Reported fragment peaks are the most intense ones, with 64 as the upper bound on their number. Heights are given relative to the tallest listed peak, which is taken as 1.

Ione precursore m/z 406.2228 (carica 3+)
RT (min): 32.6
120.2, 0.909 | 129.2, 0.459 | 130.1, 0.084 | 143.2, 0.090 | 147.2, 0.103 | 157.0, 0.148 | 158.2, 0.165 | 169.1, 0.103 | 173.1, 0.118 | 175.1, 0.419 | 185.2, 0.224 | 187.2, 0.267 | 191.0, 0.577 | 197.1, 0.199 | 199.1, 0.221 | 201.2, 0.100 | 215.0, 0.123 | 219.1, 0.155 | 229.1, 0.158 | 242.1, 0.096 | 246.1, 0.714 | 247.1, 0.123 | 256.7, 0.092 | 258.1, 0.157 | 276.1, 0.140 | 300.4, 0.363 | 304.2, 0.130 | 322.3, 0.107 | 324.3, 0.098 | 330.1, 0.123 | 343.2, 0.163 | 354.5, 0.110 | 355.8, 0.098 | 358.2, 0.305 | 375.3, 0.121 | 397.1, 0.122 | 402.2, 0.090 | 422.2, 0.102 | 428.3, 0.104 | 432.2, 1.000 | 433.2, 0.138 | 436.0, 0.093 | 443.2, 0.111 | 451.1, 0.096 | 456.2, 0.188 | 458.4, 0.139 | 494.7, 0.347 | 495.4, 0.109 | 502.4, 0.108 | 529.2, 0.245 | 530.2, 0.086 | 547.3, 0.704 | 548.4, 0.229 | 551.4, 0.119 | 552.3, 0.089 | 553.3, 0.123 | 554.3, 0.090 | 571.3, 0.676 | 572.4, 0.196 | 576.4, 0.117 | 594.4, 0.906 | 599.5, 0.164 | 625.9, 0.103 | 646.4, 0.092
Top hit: KITLDVDGEAR
Certainty: secure, 99%
PTMs: none | Molecular formula: C51H89N15O19 | Calculated monoisotopic mass: 1215.6459 Da | Bond coverage: 9 of 10 | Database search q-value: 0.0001 | From protein: Chaperone protein ClpB (clpB, B7L2I0) | Precursor neutral mass: 1215.647 Da | Order taken from the database: K1-I2
Peak identities:
y1-H2O 157.0
y1 175.1
y2-NH3 or b4++ 229.1
b2 242.1
y2 246.1
b3 343.2
y3 375.3
y4 432.2
y4 M+1 433.2
b4 456.2
y5 547.3
y5 M+1 548.4
b5 571.3
b5 M+1 572.4

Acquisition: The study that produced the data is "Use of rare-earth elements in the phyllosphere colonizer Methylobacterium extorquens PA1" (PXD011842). Sample from Methylorubrum extorquens PA1. The proteins were cleaved with trypsin. Spectra were acquired by HCD fragmentation; the instrument was Orbitrap Fusion. The fragment scans are low resolution (about ±0.5 m/z).